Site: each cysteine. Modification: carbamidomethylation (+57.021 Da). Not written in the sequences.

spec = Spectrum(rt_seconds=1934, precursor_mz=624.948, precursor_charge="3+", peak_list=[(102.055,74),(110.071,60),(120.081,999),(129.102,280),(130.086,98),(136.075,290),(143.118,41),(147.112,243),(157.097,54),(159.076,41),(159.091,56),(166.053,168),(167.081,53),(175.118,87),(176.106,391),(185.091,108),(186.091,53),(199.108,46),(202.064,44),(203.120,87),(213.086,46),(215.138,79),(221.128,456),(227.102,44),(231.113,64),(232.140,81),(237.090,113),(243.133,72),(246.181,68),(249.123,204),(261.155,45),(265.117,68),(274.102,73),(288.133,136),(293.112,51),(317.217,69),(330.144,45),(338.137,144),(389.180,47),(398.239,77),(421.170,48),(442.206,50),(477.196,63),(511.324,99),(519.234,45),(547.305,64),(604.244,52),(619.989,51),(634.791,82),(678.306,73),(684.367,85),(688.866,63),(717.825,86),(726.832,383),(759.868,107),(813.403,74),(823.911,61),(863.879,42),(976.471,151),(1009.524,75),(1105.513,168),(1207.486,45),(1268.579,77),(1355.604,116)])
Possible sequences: {"FTGDPSYEYEHTEAVK": "99%"}
Modifications: none; Elemental formula: C84H117N19O30; Backbone bonds with an ion: 12 of 15; Neutral mass: 1871.822 Da; Residues whose order the peaks leave open: F1-T2, G3-D4, T12-E13
Labelled peaks: imm(E) = 102.055, imm(H) = 110.071, imm(F) = 120.081, y1-18 = 129.102, y1-17 = 130.086, imm(Y) = 136.075, y1 = 147.112, internal-PS-28 = 157.097, internal-TG = 159.076, internal-PS-18 = 167.081, internal-PS = 185.091, internal-DP = 213.086, a2 = 221.128, b2-18 = 231.113, y2 = 246.181, b2 = 249.123, internal-YE-28 = 265.117, internal-TGD = 274.102, b3-18 = 288.133, internal-YE = 293.112, y3 = 317.217, b4 = 421.170, internal-PSYE = 477.196, y5 = 547.305, y10^2+ = 634.791, y11^2+ = 678.306, y6 = 684.367, y12-18^2+ = 717.825, y12^2+ = 726.832, y7 = 813.403, y8 = 976.471, y9 = 1105.513, y10 = 1268.579, y11 = 1355.604

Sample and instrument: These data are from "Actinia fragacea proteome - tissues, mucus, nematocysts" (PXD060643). Organism: Actinia fragacea. Recorded for this sample: material: nematocysts; extract: SDT buffer protein extract, trypsin digest. The proteins had been digested by trypsin. The spectra were recorded on Q Exactive HF.